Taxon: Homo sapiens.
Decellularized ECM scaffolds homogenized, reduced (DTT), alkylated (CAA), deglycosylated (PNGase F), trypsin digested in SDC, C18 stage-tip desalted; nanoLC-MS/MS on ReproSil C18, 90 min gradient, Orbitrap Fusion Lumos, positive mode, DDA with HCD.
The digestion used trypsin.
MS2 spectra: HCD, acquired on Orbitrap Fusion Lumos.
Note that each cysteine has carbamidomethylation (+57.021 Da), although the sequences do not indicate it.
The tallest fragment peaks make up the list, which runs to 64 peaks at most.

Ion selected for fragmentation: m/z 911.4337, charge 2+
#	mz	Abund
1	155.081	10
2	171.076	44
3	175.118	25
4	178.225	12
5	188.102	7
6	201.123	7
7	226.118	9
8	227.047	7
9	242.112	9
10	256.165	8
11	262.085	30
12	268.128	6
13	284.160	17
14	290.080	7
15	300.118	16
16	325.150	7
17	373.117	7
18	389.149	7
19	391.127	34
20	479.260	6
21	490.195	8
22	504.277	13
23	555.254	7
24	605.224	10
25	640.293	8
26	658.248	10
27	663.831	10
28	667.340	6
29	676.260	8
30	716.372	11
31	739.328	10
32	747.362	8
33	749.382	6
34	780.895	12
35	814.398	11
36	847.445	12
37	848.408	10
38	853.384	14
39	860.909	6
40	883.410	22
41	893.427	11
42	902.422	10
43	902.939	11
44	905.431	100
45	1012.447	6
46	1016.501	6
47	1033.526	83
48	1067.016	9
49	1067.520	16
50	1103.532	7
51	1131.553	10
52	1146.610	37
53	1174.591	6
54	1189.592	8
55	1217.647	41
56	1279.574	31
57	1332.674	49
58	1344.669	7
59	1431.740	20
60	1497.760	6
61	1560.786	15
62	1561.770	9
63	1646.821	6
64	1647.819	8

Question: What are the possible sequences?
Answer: {"TCEVDALKGTNESLER": 0.99}

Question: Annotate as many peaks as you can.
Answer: y1 175.118; y4 504.277; y6 747.362; y7 848.408; y8 905.431; y9 1033.526; y10 1146.610; y11 1217.647; y12 1332.674; y13 1431.740; y13++ 716.372; y14 1560.786; y14++ 780.895; y15++ 860.909; b2 262.085; b3 391.127; b4 490.195; b5 605.224; b6 676.260; y9-NH3 1016.501; b3-H2O 373.117; b6-H2O 658.248; prec-H2O++ 902.422; int(SL) 201.123; int(CE) 290.080; int(CEV) 389.149

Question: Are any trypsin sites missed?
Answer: Yes, 1; the enzyme did not cut after K8.